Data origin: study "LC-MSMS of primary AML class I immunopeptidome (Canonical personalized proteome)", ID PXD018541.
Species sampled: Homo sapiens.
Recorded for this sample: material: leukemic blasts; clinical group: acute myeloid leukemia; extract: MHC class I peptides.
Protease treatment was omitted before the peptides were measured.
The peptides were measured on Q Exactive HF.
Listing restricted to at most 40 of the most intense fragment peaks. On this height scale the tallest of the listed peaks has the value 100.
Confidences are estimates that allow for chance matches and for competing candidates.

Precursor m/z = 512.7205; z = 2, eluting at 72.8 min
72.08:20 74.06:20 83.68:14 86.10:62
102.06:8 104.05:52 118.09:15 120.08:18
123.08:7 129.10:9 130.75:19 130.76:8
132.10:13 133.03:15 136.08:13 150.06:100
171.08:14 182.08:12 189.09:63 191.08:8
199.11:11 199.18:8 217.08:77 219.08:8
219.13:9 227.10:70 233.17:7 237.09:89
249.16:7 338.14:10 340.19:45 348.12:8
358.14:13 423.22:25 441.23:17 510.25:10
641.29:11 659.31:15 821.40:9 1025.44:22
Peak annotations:
150.06	y1 +M
237.09	y2 +S
338.14	y3 +T
217.08	b2 +SE
348.12	b3 +M
219.08	y2-H2O
659.31	y6-H2O
189.09	a2
199.11	int. PE-CO
227.10	int. PE
340.19	int. PEL
358.14	int. EMP
441.23	int. PELT
74.06	immonium T
86.10	immonium L/I
102.06	immonium E
104.05	immonium M
Putative IDs: {"SEMPELTSM": "very high"}
Error: +1.1 ppm
Matched intensity: 70%
Cleavages seen: 5 of 8
Source protein: Myeloperoxidase (MPO, P05164)
Protein's organism: Homo sapiens
Observed mass: 1023.426 Da